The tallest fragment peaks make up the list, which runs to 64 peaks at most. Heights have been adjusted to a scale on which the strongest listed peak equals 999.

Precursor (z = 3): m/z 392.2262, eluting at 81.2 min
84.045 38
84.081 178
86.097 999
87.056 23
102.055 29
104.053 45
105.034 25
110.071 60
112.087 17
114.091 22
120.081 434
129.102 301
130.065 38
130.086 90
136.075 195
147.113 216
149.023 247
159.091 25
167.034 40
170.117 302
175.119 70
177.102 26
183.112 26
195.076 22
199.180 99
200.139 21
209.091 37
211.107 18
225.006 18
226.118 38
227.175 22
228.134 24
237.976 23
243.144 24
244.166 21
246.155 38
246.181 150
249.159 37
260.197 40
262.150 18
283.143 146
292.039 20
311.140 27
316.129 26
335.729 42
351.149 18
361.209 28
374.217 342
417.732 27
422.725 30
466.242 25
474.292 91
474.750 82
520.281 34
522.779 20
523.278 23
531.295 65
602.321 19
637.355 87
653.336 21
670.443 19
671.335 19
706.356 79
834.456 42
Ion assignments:
147.113  y1
260.197  y2
520.281  y4
706.356  y5
834.456  y6
417.732  y6(2+)
474.750  y7(2+)
531.295  y8(2+)
227.175  b2
129.102  y1-H2O
130.086  y1-NH3
466.242  y7-NH3(2+)
522.779  y8-NH3(2+)
199.180  a2
200.139  int LN-CO
228.134  int LN
243.144  int NK
316.129  int WE
84.045  imm(E-H2O)
84.081  imm(K-NH3)
86.097  imm(L/I)
87.056  imm(N)
102.055  imm(E)
104.053  imm(M)
159.091  imm(W)
523.278  y8-NH3(2+) isotope
Sequences that fit:
* ILNKWEMLK | 99%
PTMs: none
Formula: C55H91N13O13S
Error: -1.0 ppm
Intensity explained: 48%
Bonds covered: 7 of 8
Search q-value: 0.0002
Precursor neutral mass: 1173.657 Da

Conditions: Organisms in this study: Homo sapiens and Mus musculus. The protease here was trypsin. Which instrument? Q Exactive.